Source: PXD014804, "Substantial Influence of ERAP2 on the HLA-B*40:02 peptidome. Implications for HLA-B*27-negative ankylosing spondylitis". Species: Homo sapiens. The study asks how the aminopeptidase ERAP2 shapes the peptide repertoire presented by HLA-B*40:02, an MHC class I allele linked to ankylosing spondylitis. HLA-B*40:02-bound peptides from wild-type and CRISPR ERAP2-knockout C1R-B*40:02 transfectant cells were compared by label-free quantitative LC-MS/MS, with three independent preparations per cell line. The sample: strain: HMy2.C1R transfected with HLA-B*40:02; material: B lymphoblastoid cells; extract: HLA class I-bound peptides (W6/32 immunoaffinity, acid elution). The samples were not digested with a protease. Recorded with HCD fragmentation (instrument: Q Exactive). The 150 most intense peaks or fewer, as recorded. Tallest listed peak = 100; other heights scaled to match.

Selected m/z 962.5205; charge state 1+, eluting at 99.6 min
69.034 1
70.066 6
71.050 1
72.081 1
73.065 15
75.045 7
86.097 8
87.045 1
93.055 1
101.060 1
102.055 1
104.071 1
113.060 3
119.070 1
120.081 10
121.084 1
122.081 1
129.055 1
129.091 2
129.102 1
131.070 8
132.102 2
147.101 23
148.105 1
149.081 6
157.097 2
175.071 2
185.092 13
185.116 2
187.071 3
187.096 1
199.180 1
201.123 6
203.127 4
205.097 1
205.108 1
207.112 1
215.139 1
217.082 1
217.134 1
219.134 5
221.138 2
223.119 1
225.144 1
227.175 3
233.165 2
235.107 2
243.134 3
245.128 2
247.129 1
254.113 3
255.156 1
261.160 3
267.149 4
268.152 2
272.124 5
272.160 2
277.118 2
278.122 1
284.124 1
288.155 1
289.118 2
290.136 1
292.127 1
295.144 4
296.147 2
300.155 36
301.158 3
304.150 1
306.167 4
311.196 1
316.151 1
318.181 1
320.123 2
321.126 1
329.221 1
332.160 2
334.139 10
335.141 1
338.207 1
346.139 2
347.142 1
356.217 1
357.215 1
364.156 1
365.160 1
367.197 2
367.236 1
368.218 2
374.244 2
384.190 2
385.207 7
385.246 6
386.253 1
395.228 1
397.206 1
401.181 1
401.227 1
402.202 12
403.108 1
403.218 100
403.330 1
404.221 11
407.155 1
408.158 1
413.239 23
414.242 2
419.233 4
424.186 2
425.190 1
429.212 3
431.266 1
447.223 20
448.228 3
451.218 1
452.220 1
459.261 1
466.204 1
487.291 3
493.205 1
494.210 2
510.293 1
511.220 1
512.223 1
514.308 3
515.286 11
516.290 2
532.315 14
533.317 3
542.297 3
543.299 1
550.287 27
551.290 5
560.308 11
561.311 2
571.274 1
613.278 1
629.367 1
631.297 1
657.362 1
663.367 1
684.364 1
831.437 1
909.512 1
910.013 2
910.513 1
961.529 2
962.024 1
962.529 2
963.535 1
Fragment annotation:
132.102 → y1 +L
219.134 → y2 +S
306.167 → y3 +S
403.218 → y4 +P
550.287 → y5 +F
663.367 → y6 +L
187.071 → b2 +GE
300.155 → b3 +L
413.239 → b4 +L
560.308 → b5 +F
657.362 → b6 +P
201.123 → y2-H2O
288.155 → y3-H2O
385.207 → y4-H2O
395.228 → b4-H2O
542.297 → b5-H2O
272.160 → a3
385.246 → a4
532.315 → a5
629.367 → a6
157.097 → int PS-CO
175.071 → int SS
185.092 → int PS
199.180 → int LL-CO
215.139 → int EL-CO
217.134 → int FP-CO
227.175 → int LL
233.165 → int LF-CO
243.134 → int EL
245.128 → int FP
254.113 → int PSS-H2O
261.160 → int LF
272.124 → int PSS
332.160 → int FPS
338.207 → int ELL-H2O
356.217 → int ELL
374.244 → int LLF
70.066 → imm(P)
86.097 → imm(L/I)
102.055 → imm(E)
120.081 → imm(F)
121.084 → imm(F)+i
301.158 → b3+i
386.253 → a4+i
404.221 → y4+i
414.242 → b4+i
533.317 → a5+i
543.299 → b5-H2O+i
551.290 → y5+i
561.311 → b5+i
Sequence: GELLFPSSL - high
Modifications: none; Formula: C45H71N9O14; Precursor error: +1.2 ppm; Explained intensity: 60%; Bond coverage: 7 of 8; Source protein: Nuclear pore complex protein Nup214 (NUP214, P35658); Protein's organism: Homo sapiens; Precursor neutral mass: 961.513 Da; Order not fixed by the main ion series: G1-E2